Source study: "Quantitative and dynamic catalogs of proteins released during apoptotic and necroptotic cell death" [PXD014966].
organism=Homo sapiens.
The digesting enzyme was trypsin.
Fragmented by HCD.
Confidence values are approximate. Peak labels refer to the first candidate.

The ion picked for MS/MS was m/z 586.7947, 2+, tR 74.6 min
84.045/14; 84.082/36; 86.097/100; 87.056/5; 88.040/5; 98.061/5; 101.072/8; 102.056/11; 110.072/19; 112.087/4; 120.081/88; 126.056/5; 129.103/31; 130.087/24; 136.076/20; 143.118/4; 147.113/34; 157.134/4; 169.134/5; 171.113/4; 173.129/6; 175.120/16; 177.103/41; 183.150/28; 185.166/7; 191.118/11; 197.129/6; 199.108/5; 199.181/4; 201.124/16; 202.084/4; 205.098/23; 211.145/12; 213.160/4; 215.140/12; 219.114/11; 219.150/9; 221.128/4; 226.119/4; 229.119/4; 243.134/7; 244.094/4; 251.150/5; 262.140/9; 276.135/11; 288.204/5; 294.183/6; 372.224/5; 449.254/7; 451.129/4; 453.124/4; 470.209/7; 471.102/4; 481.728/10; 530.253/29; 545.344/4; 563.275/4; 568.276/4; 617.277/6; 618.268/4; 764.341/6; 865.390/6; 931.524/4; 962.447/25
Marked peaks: 147.11: y1 +K, 470.21: y3 +C[+57.0215]Y, 617.28: y4 +F, 764.34: y5 +F, 865.39: y6 +T, 962.45: y7 +P, 481.73: y7 2+, 530.25: y8 2+ +P, 211.15: b2 +LP, 129.10: y1-H2O, 130.09: y1-NH3, 183.15: a2, 171.11: internal PT-CO, 199.11: internal PT, 84.08: imm K-NH3, 86.10: imm L/I, 120.08: imm F, 136.08: imm Y
Best hit: LPPTFFC[+57.0215]YK
Chance of being right: 99%
Mods: carbamidomethylation on C7
Elemental formula: C58H81N11O13S
Calculated monoisotopic mass: 1171.5736 Da
Precursor error: +1.1 ppm
Matched intensity: 56%
Backbone bonds with an ion: 7 of 8
Residues the ladder does not order: C7-Y8